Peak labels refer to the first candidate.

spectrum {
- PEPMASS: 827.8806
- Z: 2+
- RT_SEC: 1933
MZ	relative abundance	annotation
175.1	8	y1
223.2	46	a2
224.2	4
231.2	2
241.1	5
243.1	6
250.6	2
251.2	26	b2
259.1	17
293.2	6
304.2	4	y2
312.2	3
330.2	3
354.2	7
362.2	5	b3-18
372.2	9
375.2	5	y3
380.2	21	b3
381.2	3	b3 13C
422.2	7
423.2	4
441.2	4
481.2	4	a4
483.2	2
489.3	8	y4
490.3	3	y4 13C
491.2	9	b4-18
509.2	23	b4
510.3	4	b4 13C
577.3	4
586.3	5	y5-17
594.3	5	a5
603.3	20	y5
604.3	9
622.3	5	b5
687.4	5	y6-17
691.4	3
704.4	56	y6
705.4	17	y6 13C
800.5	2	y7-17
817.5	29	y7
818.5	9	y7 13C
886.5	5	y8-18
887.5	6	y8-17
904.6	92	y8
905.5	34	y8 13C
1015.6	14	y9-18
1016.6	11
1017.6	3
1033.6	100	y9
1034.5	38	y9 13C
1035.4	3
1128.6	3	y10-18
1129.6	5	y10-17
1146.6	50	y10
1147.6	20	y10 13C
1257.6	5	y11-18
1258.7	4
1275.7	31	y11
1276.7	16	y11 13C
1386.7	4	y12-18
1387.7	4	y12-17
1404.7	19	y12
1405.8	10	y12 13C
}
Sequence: SYEELESLTNNAER [confident, 99%]
Modifications: none
Calculated mass: 1653.7482 Da
Precursor mass error: -0.9 ppm
Observed mass: 1653.747 Da
Order taken from the database: S1-Y2

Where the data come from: Conditions of this sample: organism: enrichment culture (Acetobacterium wieringae and Comamonas sp.); material: cells; medium: H2/bicarbonate minimal medium; treatment: no isoprene; time: 10 days. The digesting enzyme was trypsin. Instrument: Orbitrap Fusion Lumos, HCD. Low-resolution MS/MS; allow 0.5 m/z on fragment masses.